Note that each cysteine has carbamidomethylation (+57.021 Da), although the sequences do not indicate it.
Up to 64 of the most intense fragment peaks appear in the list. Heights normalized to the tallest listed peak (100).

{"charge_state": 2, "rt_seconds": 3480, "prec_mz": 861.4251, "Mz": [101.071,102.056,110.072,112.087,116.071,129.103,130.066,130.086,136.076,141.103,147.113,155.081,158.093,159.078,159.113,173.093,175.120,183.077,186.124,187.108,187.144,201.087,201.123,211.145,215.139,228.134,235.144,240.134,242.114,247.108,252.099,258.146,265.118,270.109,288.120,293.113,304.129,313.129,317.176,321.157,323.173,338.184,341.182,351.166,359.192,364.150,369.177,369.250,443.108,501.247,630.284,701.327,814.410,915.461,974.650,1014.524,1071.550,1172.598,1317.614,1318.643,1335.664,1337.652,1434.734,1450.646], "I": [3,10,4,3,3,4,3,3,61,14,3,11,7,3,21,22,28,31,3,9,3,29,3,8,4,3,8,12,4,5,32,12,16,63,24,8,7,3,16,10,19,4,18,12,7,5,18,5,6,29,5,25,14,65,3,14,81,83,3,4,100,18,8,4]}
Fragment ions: 102.056 (a1), 112.087 (imm(R-NH3)), 136.076 (imm(Y)), 158.093 (y1-NH3), 159.078 (int AS), 159.113 (int SV-CO), 173.093 (a2), 175.120 (y1), 183.077 (b2-H2O), 187.108 (int SV), 187.144 (int TL-CO), 201.087 (b2), 201.123 (int VT), 215.139 (int TL), 240.134 (int ASV-H2O), 247.108 (int YT-H2O), 258.146 (int ASV), 265.118 (int YT), 270.109 (b3-H2O), 288.120 (b3), 293.113 (int EY), 321.157 (y2-NH3), 338.184 (y2), 359.192 (int TGVT), 364.150 (int AEY), 369.177 (b4-H2O), 501.247 (y3), 630.284 (y4), 701.327 (y5), 814.410 (y6), 915.461 (y7), 1014.524 (y8), 1071.550 (y9), 1172.598 (y10), 1318.643 (y11-NH3), 1335.664 (y11), 1434.734 (y12)
Peptide matches:
1. EASVYTGVTLAEYYR - very high
Mods: none; Calculated mass: 1720.8308 Da; Error: +2.8 ppm; Share of listed intensity explained: 79%; Precursor neutral mass: 1720.836 Da

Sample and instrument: Proteins were cut into peptides with trypsin. Instrument = Q Exactive.